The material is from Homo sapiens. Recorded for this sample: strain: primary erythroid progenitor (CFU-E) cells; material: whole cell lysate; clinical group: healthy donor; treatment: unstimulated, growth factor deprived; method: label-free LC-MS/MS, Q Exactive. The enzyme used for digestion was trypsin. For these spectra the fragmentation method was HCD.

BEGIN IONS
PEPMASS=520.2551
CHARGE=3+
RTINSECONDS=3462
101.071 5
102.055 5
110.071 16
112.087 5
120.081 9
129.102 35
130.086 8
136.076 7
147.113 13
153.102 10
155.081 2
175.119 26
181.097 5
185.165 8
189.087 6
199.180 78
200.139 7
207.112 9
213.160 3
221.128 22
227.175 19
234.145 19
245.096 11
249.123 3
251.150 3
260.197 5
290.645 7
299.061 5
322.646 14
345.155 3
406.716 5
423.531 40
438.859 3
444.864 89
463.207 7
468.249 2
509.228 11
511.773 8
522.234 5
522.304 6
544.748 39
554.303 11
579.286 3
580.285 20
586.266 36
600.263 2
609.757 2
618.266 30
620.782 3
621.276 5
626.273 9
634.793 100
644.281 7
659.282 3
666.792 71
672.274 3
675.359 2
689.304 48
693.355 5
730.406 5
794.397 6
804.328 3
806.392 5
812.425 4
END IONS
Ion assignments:
175.119 y1 +R
463.207 y3 +C(+57.02)Q
689.304 y5 +PE
345.155 y5++
804.328 y6 +D
509.228 y8++ +GR
544.748 y9++ +A
618.266 y10++ +M(+15.99)
666.792 y11++ +P
444.864 y11+++
227.175 b2 +IL
672.274 y5-NH3
586.266 y10-CH4SO++
609.757 y10-NH3++
634.793 y11-CH4SO++
199.180 a2
644.281 int(PM(+15.99)AGRD)
101.071 imm(Q)
102.055 imm(E)
112.087 imm(R-NH3)
Candidate: ILPM(+15.99)AGRDPEC(+57.02)QR
Confidence: high
Alternatives: none found
Modified residues: oxidation on M4 and carbamidomethylation on C11; Formula: C63H107N21O21S2; Bond coverage: 8 of 12; Precursor neutral mass: 1557.743 Da; Order not fixed by the main ion series: G6-R7, P9-E10, C11-Q12